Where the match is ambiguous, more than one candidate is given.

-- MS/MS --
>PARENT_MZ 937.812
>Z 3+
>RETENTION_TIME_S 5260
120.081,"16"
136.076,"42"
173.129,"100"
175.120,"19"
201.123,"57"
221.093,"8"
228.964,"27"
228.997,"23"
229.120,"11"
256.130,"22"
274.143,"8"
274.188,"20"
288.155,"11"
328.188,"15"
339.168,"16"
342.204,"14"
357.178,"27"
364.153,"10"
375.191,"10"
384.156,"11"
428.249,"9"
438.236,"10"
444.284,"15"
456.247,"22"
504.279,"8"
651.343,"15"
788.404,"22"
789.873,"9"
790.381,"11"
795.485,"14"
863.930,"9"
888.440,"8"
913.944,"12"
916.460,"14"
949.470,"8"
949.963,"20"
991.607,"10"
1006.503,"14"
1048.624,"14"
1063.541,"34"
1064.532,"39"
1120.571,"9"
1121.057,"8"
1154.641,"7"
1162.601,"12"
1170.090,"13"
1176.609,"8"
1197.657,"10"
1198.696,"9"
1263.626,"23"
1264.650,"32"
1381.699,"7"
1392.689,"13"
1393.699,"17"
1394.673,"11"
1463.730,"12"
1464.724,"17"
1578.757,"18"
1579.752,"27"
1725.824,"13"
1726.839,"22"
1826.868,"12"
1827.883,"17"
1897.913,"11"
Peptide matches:
1. SISSVVDILATFDAETVFQHFT(fo)EVK (good, 85%)
Theoretical neutral mass: 2810.4014 Da; Bond coverage: 16 of 24; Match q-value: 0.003; Neutral mass: 2810.414 Da
What each peak is: 173.129 [a2], 201.123 [b2], 1063.541 [y8], 1579.752 [y13 M+1], 357.178 [b4-H2O], 1263.626 [y10], 256.130 [int SSV-H2O], 456.247 [b5-H2O], 788.404 [y6], 1726.839 [y14 M+1], 1578.757 [y13], 1827.883 [y15 M+1], 1464.724 [y12 M+1], 1393.699 [y11 M+1], 120.081 [Imm-F], 328.188 [int VDI], 651.343 [y5], 916.460 [y7], 342.204 [int DIL], 1725.824 [y14], 1392.689 [y11], 1162.601 [y9], 1463.730 [y12], 913.944 [y15^2], 1826.868 [y15], 790.381 [y13^2 M+1], 229.120 [int DI], 1897.913 [y16], 288.155 [b3], 375.191 [b4], 364.153 [int TFD], 789.873 [y13^2], 504.279 [y4], 949.470 [y16^2], 274.143 [int SSV]

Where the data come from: Conditions of this sample: organism: Metallosphaera javensis; material: whole cells; treatment: none (host monoculture). Enzyme: trypsin. The measurements used Orbitrap Exploris 480 as the mass spectrometer and HCD for fragmentation.